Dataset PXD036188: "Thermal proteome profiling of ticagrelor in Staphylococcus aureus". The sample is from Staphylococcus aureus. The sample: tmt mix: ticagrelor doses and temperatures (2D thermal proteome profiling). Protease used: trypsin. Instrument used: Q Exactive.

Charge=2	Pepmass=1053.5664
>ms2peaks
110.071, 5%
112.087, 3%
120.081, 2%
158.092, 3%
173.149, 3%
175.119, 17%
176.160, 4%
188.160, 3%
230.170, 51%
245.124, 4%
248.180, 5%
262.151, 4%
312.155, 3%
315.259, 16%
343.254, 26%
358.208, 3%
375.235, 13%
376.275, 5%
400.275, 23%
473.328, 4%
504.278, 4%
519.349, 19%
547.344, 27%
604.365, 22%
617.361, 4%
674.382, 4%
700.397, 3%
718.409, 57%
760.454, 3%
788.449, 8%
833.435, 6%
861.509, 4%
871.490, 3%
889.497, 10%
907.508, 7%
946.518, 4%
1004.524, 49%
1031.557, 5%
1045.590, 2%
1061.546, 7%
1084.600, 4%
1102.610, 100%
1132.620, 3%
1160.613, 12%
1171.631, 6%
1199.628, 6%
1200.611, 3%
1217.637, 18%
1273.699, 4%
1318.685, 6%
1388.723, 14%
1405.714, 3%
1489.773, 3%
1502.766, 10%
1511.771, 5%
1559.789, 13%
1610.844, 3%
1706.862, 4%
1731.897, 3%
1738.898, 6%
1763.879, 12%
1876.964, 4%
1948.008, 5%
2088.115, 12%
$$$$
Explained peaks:
112.087 Imm-R-17
120.081 Imm-F
158.092 y1-17
175.119 y1
230.170 intact tag
245.124 y2-17
262.151 y2
315.259 a1
343.254 b1
358.208 y3-17
375.235 y3
400.275 b2
504.278 y4
519.349 a3
547.344 b3
604.365 b4
617.361 y5
700.397 y6-18
718.409 y6
760.454 a6
788.449 b6
833.435 y7
871.490 b7-18
889.497 b7
946.518 y8
1004.524 b8
1045.590 y9
1061.546 b9
1084.600 y10-18
1102.610 y10
1132.620 a10
1160.613 b10
1199.628 y11-18
1200.611 y11-17
1217.637 y11
1273.699 b11
1318.685 y12
1388.723 b12
1405.714 y13
1489.773 b13
1502.766 y14
1559.789 y15
1706.862 y16
1731.897 b15
1763.879 y17
Best candidate: [TMT6plex]-LGFGPSTN[Deamidated]GVIDTLELSR
Reliability: very strong, 99%
Could also be: none found
Modifications: a TMT 6/10/11-plex tag on the N-terminus and deamidation on N8; Mass error: -1.2 ppm; Precursor neutral mass: 2105.118 Da; Order not shown by the fragments: none